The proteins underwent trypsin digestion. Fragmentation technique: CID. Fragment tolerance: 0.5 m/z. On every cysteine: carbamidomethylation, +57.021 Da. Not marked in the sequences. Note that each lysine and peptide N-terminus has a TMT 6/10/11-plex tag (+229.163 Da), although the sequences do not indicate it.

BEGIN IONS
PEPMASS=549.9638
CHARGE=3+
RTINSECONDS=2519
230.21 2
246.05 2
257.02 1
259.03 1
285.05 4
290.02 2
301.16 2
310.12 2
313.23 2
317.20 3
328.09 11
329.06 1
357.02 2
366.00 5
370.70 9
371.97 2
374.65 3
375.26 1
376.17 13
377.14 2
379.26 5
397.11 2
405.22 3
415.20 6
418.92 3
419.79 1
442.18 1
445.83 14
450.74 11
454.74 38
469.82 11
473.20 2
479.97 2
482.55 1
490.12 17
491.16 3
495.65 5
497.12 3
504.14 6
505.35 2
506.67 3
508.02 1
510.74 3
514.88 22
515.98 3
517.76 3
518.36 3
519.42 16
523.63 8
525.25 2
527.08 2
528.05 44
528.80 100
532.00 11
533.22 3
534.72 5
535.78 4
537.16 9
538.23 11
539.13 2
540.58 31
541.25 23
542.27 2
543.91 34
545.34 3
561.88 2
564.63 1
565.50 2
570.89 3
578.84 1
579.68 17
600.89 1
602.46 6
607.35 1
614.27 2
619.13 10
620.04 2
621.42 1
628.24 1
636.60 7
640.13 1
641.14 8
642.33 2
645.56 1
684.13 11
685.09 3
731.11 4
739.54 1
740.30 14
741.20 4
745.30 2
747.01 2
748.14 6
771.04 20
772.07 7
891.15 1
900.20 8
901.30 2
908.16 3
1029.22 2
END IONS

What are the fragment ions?
376.17: y1 | 490.12: y2 | 619.13: y3 | 748.14: y4 | 908.16: y5 | 454.74: y5++ | 504.14: y6++ | 317.20: b1 | 527.08: b3 | 641.14: b4 | 740.30: b5 | 370.70: b5++ | 900.20: b6 | 450.74: b6++ | 514.88: b7++ | 579.68: b8++ | 445.83: y5-H2O++ | 543.91: parent-H2O+++ | 377.14: y1 M+1 | 491.16: y2 M+1 | 620.04: y3 M+1 | 642.33: b4 M+1 | 741.20: b5 M+1 | 901.30: b6 M+1

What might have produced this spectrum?
SPLNVCEENK, secure

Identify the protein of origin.
Krev interaction trapped protein 1 (Krit1, Q6S5J6), residues 391 to 400.

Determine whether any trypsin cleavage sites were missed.
It has none.

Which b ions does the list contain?
b1, b3, b4, b5, b6, b7 and b8.

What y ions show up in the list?
y1, y2, y3, y4, y5 and y6.